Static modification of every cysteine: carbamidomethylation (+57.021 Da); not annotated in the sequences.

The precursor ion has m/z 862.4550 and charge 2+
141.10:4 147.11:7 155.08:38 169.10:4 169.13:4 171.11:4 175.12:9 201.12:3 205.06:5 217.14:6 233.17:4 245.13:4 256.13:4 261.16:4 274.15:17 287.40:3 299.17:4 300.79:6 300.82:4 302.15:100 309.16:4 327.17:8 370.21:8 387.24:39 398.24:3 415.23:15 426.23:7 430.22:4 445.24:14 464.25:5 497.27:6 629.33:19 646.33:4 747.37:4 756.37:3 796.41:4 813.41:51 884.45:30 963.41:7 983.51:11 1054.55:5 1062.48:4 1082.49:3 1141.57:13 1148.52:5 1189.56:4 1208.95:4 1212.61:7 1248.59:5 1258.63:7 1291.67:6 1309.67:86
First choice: GPFLPASAVAPSPSPSNK (prob. 99%)
PTMs: none | Calculated mass: 1722.8941 Da | Mass error: +0.8 ppm | Cleavages seen: 13 of 17 | Species: Rattus norvegicus | Observed mass: 1722.895 Da | Order taken from the database: G1-P2, P11-S12, P13-S14, P15-S16
Explained peaks: 302.15 b3, 1309.67 y14, 813.41 y8, 387.24 a4, 155.08 b2, 884.45 y9, 629.33 y6, 274.15 a3, 415.23 b4, 445.24 y4, 1141.57 y12, 983.51 y10, 327.17 internal PASA, 1212.61 y13, 426.23 internal PASAV, 147.11 y1, 217.14 internal PF-CO, 497.27 internal PASAVA, 1291.67 y14-H2O, 1054.55 y11, 256.13 internal PAS, 245.13 internal PF, 171.11 internal AV, 169.10 internal PA, 261.16 y2, 141.10 internal PA-CO

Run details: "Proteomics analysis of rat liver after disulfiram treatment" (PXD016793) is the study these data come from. Sampled organism(s): Rattus norvegicus. Sample conditions: strain: Sprague-Dawley; material: liver; treatment: disulfiram; dose: 100 mg/kg body weight; medium: standard diet; time: 12 weeks. The proteins were cleaved with trypsin. Fragmentation by HCD; spectra measured on Q Exactive.